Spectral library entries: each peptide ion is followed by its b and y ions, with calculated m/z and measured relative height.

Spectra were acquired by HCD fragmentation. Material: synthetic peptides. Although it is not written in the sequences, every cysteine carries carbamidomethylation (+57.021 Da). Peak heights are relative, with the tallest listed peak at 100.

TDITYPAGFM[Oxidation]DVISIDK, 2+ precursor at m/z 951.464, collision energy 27
147.113 2 (y_1),
217.082 7 (b_2),
262.140 6 (y_2),
330.166 10 (b_3),
375.224 2 (y_3),
431.214 18 (b_4),
462.256 10 (y_4),
575.340 5 (y_5),
594.277 8 (b_5),
654.829 42 (y_12 2+),
674.408 3 (y_6),
736.361 17 (y_13 2+),
789.435 2 (y_7),
819.388 1 (b_8),
936.471 3 (y_8),
1083.539 2 (y_9),
1140.561 9 (y_10),
1211.598 5 (y_11),
1308.650 100 (y_12),
1471.714 9 (y_13),
1572.761 4 (y_14)

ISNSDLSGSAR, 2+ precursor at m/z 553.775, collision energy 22
175.119 6 (y_1),
201.123 91 (b_2),
246.156 8 (y_2),
315.166 16 (b_3),
333.188 8 (y_3),
390.210 52 (y_4),
396.696 2 (y_8 2+),
402.198 24 (b_4),
453.717 69 (y_9 2+),
477.242 100 (y_5),
497.233 49 (y_10 2+),
517.225 42 (b_5),
590.326 59 (y_6),
630.309 16 (b_6),
705.353 49 (y_7),
717.341 5 (b_7),
774.363 2 (b_8),
792.385 48 (y_8),
906.428 80 (y_9),
932.432 1 (b_10),
993.460 61 (y_10)

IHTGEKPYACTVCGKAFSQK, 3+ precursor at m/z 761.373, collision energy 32
147.113 14 (y_1),
251.150 100 (b_2),
352.198 13 (b_3),
362.203 14 (y_3),
463.232 7 (y_8 2+),
509.272 12 (y_4),
580.309 10 (y_5),
643.305 8 (y_11 2+),
666.357 12 (b_6),
765.425 20 (y_7),
808.882 18 (y_14 2+),
872.929 8 (y_15 2+),
925.456 42 (y_8),
965.961 18 (y_17 2+),
1016.485 60 (y_18 2+),
1024.524 13 (y_9),
1125.572 15 (y_10),
1285.603 15 (y_11),
1356.640 11 (y_12),
1616.756 10 (y_14)

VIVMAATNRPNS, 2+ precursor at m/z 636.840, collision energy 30
106.050 2 (y_1),
213.160 100 (b_2),
312.228 50 (b_3),
317.146 9 (y_3),
443.269 6 (b_4),
473.247 6 (y_4),
481.230 4 (y_9 2+),
514.306 5 (b_5),
530.764 3 (y_10 2+),
585.343 3 (b_6),
587.290 18 (y_5),
688.337 43 (y_6),
759.374 68 (y_7),
830.411 91 (y_8),
961.452 77 (y_9),
1060.520 69 (y_10)

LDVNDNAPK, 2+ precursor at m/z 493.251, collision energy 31
147.113 50 (y_1),
229.118 61 (b_2),
244.166 62 (y_2),
315.203 11 (y_3),
328.187 8 (b_3),
379.196 9 (y_7 2+),
429.246 21 (y_4),
544.273 26 (y_5),
658.315 82 (y_6),
757.384 100 (y_7),
872.411 80 (y_8)

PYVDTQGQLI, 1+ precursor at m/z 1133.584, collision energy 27
261.123 31 (b_2),
360.192 22 (b_3),
475.219 67 (b_4),
558.325 13 (y_5),
576.266 17 (b_5),
659.372 11 (y_6),
704.325 61 (b_6),
761.346 29 (b_7),
774.399 10 (y_7),
889.405 97 (b_8),
1002.489 100 (b_9)

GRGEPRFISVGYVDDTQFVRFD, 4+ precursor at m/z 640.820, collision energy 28
134.045 10 (y_1),
219.111 15 (y_3 2+),
281.113 7 (y_2),
342.179 3 (y_5 2+),
400.194 6 (b_4),
406.208 2 (y_6 2+),
437.214 28 (y_3),
457.254 4 (b_8 2+),
500.770 3 (b_9 2+),
536.283 29 (y_4),
550.304 8 (b_10 2+),
578.815 34 (b_11 2+),
583.957 12 (b_16 3+),
660.346 100 (b_12 2+),
683.351 57 (y_5),
709.881 44 (b_13 2+),
760.722 20 (b_20 3+),
767.394 33 (b_14 2+),
809.745 7 (b_21 3+),
811.410 23 (y_6),
824.908 47 (b_15 2+),
875.431 11 (b_16 2+),
912.457 5 (y_7),
939.461 22 (b_17 2+),
1012.995 3 (b_18 2+),
1027.484 4 (y_8),
1142.511 6 (y_9)

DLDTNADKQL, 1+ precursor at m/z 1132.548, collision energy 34
229.118 100 (b_2),
260.160 44 (y_2),
344.145 98 (b_3),
388.255 94 (y_3),
445.193 71 (b_4),
503.282 44 (y_4),
559.236 29 (b_5),
574.320 27 (y_5),
630.273 88 (b_6),
688.362 14 (y_6),
745.300 18 (b_7),
789.410 24 (y_7),
873.395 16 (b_8),
904.437 7 (y_8),
1001.453 77 (b_9),
1017.521 5 (y_9)

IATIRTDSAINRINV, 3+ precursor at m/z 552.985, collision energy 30
118.086 2 (y_1),
185.128 14 (b_2),
232.129 2 (y_2),
286.176 1 (b_3),
364.724 1 (y_6 2+),
501.314 3 (y_4),
615.357 16 (y_5),
629.847 3 (y_11 2+),
656.870 5 (b_12 2+),
686.389 9 (y_12 2+),
713.412 2 (b_13 2+),
728.441 11 (y_6),
736.913 100 (y_13 2+),
770.434 6 (b_14 2+),
771.436 7 (b_7),
772.431 73 (y_14 2+),
799.478 2 (y_7),
858.468 2 (b_8),
886.510 4 (y_8),
929.505 9 (b_9)

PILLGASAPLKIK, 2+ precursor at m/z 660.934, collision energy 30
147.113 9 (y_1),
211.144 84 (b_2),
260.197 10 (y_2),
324.228 87 (b_3),
388.292 5 (y_3),
437.312 18 (b_4),
442.782 3 (y_9 2+),
494.334 4 (b_5),
499.324 6 (y_10 2+),
555.866 21 (y_11 2+),
565.371 7 (b_6),
587.882 1 (b_12 2+),
598.429 21 (y_5),
612.408 5 (y_12 2+),
669.466 9 (y_6),
723.440 4 (b_8),
756.498 18 (y_7),
827.535 16 (y_8),
884.556 100 (y_9),
933.577 2 (b_10),
997.640 54 (y_10),
1061.672 3 (b_11),
1110.724 49 (y_11),
1174.756 2 (b_12),
1223.809 3 (y_12)

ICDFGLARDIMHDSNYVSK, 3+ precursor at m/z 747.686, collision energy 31
147.113 25 (y_1),
234.145 59 (y_2),
274.122 45 (b_2),
333.213 17 (y_3),
389.149 29 (b_3),
475.222 31 (y_8 2+),
496.277 9 (y_4),
524.748 13 (b_9 2+),
540.743 3 (y_9 2+),
597.285 5 (y_10 2+),
610.320 4 (y_5),
697.352 30 (y_6),
715.339 9 (b_12 2+),
768.367 14 (y_13 2+),
772.853 9 (b_13 2+),
812.378 32 (y_7),
816.369 11 (b_14 2+),
853.420 45 (y_15 2+),
873.390 52 (b_15 2+),
926.954 60 (y_16 2+),
949.437 31 (y_8),
954.922 23 (b_16 2+),
984.468 100 (y_17 2+),
1004.456 5 (b_17 2+),
1048.488 23 (b_9),
1064.483 80 (y_18 2+),
1080.478 10 (y_9),
1161.572 9 (b_10),
1292.613 11 (b_11)

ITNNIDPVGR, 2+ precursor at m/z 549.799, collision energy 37
175.119 5 (y_1),
215.139 7 (b_2),
232.140 5 (y_2),
329.182 1 (b_3),
331.209 2 (y_3),
428.262 100 (y_4),
443.225 3 (b_4),
543.289 16 (y_5),
656.373 6 (y_6),
770.416 6 (y_7),
884.458 9 (y_8),
985.506 5 (y_9)

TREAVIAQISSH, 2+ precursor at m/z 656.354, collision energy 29
156.077 100 (y_1),
243.109 47 (y_2),
258.156 3 (b_2),
330.141 44 (y_3),
335.698 1 (b_6 2+),
371.216 6 (b_7 2+),
387.199 2 (b_3),
435.246 7 (b_8 2+),
443.225 15 (y_4),
458.236 2 (b_4),
491.788 4 (b_9 2+),
535.304 3 (b_10 2+),
557.304 11 (b_5),
571.283 4 (y_5),
642.321 11 (y_6),
670.388 22 (b_6),
741.425 15 (b_7),
755.405 5 (y_7),
854.473 2 (y_8),
869.484 28 (b_8),
925.510 1 (y_9),
982.568 20 (b_9),
1054.553 2 (y_10),
1069.600 19 (b_10),
1156.632 30 (b_11)

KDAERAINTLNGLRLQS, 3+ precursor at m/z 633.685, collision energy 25
106.050 6 (y_1),
244.129 6 (b_2),
392.719 9 (b_7 2+),
449.741 12 (b_8 2+),
500.265 33 (b_9 2+),
503.294 9 (y_4),
556.807 70 (b_10 2+),
613.828 27 (b_11 2+),
616.378 6 (y_5),
642.339 6 (b_12 2+),
673.399 36 (y_6),
698.881 3 (b_13 2+),
728.423 6 (y_13 2+),
776.931 6 (b_14 2+),
784.431 3 (b_7),
787.442 100 (y_7),
828.463 27 (y_15 2+),
833.473 6 (b_15 2+),
885.977 82 (y_16 2+),
897.503 15 (b_16 2+),
898.474 9 (b_8),
900.526 12 (y_8),
999.522 6 (b_9),
1001.574 3 (y_9),
1112.606 6 (b_10),
1115.617 3 (y_10)